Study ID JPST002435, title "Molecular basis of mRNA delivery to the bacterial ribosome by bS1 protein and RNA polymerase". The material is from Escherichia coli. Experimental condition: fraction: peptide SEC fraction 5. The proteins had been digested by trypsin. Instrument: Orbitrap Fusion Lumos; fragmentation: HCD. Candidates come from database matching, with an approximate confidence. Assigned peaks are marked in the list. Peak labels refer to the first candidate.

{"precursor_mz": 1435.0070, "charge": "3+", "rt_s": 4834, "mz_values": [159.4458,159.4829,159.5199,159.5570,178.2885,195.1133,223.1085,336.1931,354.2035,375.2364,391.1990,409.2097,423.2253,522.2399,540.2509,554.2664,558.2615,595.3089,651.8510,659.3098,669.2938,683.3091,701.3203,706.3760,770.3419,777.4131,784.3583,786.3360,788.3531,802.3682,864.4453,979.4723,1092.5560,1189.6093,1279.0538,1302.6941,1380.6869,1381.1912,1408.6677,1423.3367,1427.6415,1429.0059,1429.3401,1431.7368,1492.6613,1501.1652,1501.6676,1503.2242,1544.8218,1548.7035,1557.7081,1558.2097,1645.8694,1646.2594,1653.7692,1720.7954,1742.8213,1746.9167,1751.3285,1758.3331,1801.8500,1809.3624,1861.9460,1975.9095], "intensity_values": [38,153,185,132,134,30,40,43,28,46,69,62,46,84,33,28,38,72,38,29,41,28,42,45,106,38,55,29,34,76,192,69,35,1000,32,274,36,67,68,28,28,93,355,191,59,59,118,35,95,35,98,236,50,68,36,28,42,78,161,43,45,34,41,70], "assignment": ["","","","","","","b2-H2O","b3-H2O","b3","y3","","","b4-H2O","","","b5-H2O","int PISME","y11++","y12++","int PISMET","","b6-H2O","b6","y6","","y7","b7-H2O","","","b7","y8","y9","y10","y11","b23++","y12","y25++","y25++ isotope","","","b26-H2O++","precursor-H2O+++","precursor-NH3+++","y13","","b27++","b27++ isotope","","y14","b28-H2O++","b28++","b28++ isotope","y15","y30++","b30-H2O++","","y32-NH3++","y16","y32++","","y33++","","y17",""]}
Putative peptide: E[+14.0157]PISMETPIGDDEDSHLGDFIEDTTLELPLDSATTESLR
Probability correct: 0.40
Close rivals: none of these (0.60)